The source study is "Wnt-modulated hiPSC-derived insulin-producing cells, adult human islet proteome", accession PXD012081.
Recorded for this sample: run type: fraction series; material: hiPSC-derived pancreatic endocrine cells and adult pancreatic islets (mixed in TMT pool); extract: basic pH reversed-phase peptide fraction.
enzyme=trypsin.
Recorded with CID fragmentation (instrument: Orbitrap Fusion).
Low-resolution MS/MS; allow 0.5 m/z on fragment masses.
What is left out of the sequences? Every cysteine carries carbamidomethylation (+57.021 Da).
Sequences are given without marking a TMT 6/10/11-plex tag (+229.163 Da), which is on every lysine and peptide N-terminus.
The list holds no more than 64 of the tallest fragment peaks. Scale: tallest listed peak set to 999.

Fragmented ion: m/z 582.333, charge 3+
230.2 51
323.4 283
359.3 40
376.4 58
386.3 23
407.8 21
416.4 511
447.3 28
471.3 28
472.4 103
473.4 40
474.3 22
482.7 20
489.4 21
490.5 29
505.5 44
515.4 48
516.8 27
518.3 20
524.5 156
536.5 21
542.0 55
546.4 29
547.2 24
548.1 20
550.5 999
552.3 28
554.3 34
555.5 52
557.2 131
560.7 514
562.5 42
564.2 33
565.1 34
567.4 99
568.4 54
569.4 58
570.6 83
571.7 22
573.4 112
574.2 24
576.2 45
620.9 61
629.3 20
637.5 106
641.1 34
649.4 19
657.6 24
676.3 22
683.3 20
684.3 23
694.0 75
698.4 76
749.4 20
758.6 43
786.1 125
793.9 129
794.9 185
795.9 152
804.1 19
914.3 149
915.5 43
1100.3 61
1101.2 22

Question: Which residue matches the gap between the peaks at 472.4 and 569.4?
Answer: The spacing of 97.0 matches proline (P), whose residue mass is 97.1.

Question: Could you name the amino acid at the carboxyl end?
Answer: Arginine (R).

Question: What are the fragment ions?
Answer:
323.4 → y3 2+ +LKR
416.4 → y5 2+ +AD
524.5 → y7 2+ +TD
637.5 → y9 2+ +PE
694.0 → y10 2+ +L
359.3 → b1 +E
472.4 → b2 +L
569.4 → b3 +P
698.4 → b4 +E
914.3 → b6 +TD
550.5 → b8 2+ +AD
786.1 → b10 2+ +LK
473.4 → b2 13C
915.5 → b6 13C

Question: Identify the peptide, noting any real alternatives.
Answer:
1. ELPETDADLKR (0.99)

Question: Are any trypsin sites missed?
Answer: Missed after K10; count 1.

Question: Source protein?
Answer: Putative histone PARylation factor 1-like (A8MVJ9), residues 241 to 251 (not unique: other genes encoding it, 1).

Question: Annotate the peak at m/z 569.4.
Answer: The peak at m/z 569.4 belongs to b3, i.e. the first 3 residues (ELP), charge 1+.

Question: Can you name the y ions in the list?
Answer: y3, y5, y7, y9 and y10.